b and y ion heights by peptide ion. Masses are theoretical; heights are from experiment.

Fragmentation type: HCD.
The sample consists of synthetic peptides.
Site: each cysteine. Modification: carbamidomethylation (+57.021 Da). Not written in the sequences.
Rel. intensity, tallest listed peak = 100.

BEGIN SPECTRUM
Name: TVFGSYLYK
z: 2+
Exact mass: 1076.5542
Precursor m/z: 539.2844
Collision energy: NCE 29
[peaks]
> 147.113  2 [y1]
> 201.123  35 [b2]
> 310.176  8 [y2]
> 423.260  4 [y3]
> 439.226  7 [y7^2]
> 586.324  2 [y4]
> 673.356  3 [y5]
> 730.377  20 [y6]
> 877.445  100 [y7]
> 976.514  1 [y8]
END SPECTRUM

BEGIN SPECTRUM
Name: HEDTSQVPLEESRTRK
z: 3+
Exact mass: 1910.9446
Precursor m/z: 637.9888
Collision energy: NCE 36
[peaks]
> 147.113  2 [y1]
> 267.109  86 [b2]
> 324.201  13 [y5^2]
> 382.136  16 [b3]
> 388.722  9 [y6^2]
> 404.262  2 [y3]
> 483.183  3 [b4]
> 558.312  31 [y9^2]
> 570.215  5 [b5]
> 607.846  12 [y10^2]
> 647.395  3 [y5]
> 671.875  7 [y11^2]
> 698.274  21 [b6]
> 715.392  23 [y12^2]
> 765.915  71 [y13^2]
> 776.437  5 [y6]
> 797.342  15 [b7]
> 805.376  3 [b14^2]
> 823.429  96 [y14^2]
> 887.950  100 [y15^2]
> 1115.617  15 [y9]
END SPECTRUM

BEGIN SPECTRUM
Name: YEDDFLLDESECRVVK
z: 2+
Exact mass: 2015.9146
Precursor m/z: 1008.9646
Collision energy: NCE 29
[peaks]
> 147.113  15 [y1]
> 246.181  7 [y2]
> 293.113  21 [b2]
> 408.140  8 [b3]
> 501.351  6 [y4]
> 523.167  29 [b4]
> 661.381  22 [y5]
> 670.235  21 [b5]
> 747.885  48 [y12^2]
> 783.320  26 [b6]
> 790.424  9 [y6]
> 805.398  28 [y13^2]
> 862.912  41 [y14^2]
> 877.456  37 [y7]
> 886.378  7 [b14^2]
> 896.404  9 [b7]
> 927.433  8 [y15^2]
> 1006.499  61 [y8]
> 1121.526  97 [y9]
> 1234.610  100 [y10]
> 1347.694  47 [y11]
> 1494.762  7 [y12]
END SPECTRUM

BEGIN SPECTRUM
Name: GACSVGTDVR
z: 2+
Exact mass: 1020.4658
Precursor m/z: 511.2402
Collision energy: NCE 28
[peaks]
> 129.066  8 [b2]
> 175.119  5 [y1]
> 274.187  47 [y2]
> 289.096  20 [b3]
> 376.129  5 [b4]
> 389.214  4 [y3]
> 447.211  25 [y8^2]
> 475.197  3 [b5]
> 490.262  8 [y4]
> 547.283  100 [y5]
> 646.352  39 [y6]
> 733.384  66 [y7]
> 893.415  13 [y8]
END SPECTRUM

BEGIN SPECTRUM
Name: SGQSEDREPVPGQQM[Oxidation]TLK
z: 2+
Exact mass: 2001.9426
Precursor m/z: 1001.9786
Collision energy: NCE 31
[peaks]
> 147.113  4 [y1]
> 260.197  4 [y2]
> 361.245  6 [y3]
> 508.280  4 [y4]
> 604.221  2 [b6]
> 636.339  3 [y5]
> 700.372  12 [y12^2]
> 748.342  2 [b14^2]
> 757.885  3 [y13^2]
> 760.322  4 [b7]
> 821.419  2 [y7]
> 821.860  2 [b15^2]
> 865.923  2 [y15^2]
> 872.384  3 [b16^2]
> 889.365  12 [b8]
> 918.471  45 [y8]
> 928.926  4 [b17^2]
> 986.417  2 [b9]
> 1085.486  100 [b10]
> 1114.593  6 [y10]
> 1182.539  2 [b11]
> 1239.560  2 [b12]
> 1367.619  9 [b13]
> 1399.736  2 [y12]
> 1495.677  6 [b14]
END SPECTRUM

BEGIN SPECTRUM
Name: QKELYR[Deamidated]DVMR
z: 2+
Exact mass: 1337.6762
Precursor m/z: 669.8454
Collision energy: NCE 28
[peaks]
> 175.119  23 [y1]
> 257.161  11 [b2]
> 306.159  14 [y2]
> 386.203  33 [b3]
> 405.228  54 [y3]
> 499.287  10 [b4]
> 520.255  100 [y4]
> 605.816  25 [y9^2]
> 662.351  4 [b5]
> 677.340  47 [y5]
> 840.403  89 [y6]
> 953.487  70 [y7]
> 1082.530  98 [y8]
END SPECTRUM

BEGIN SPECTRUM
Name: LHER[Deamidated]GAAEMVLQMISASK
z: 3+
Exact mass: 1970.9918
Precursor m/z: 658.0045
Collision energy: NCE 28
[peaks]
> 234.145  12 [y2]
> 305.182  12 [y3]
> 392.214  52 [y4]
> 433.212  30 [b8^2]
> 498.732  35 [b9^2]
> 505.298  40 [y5]
> 548.266  13 [b10^2]
> 636.339  76 [y6]
> 764.397  95 [y7]
> 865.416  85 [b8]
> 877.481  100 [y8]
> 976.550  15 [y9]
> 996.457  91 [b9]
> 1095.525  63 [b10]
> 1107.590  12 [y10]
END SPECTRUM

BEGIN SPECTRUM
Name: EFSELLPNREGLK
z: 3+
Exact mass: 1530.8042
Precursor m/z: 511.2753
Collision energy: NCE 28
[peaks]
> 147.113  5 [y1]
> 277.118  4 [b2]
> 317.218  3 [y3]
> 358.706  2 [y6^2]
> 407.233  100 [y7^2]
> 463.775  52 [y8^2]
> 520.317  54 [y9^2]
> 584.838  26 [y10^2]
> 628.354  78 [y11^2]
> 701.888  5 [y12^2]
> 716.405  3 [y6]
> 813.458  49 [y7]
> 926.542  4 [y8]
> 1039.626  2 [y9]
END SPECTRUM

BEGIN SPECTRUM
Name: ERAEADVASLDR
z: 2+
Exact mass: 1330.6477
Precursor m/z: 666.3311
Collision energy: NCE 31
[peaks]
> 175.119  70 [y1]
> 286.151  13 [b2]
> 290.146  4 [y2]
> 357.188  4 [b3]
> 403.230  3 [y3]
> 421.704  1 [b8^2]
> 465.220  3 [b9^2]
> 486.231  12 [b4]
> 490.262  8 [y4]
> 557.268  3 [b5]
> 561.299  14 [y5]
> 601.810  100 [y11^2]
> 660.367  82 [y6]
> 672.295  75 [b6]
> 771.363  9 [b7]
> 775.394  14 [y7]
> 842.400  12 [b8]
> 846.432  23 [y8]
> 929.432  10 [b9]
> 975.474  9 [y9]
> 1042.516  7 [b10]
> 1046.511  32 [y10]
> 1157.543  53 [b11]
END SPECTRUM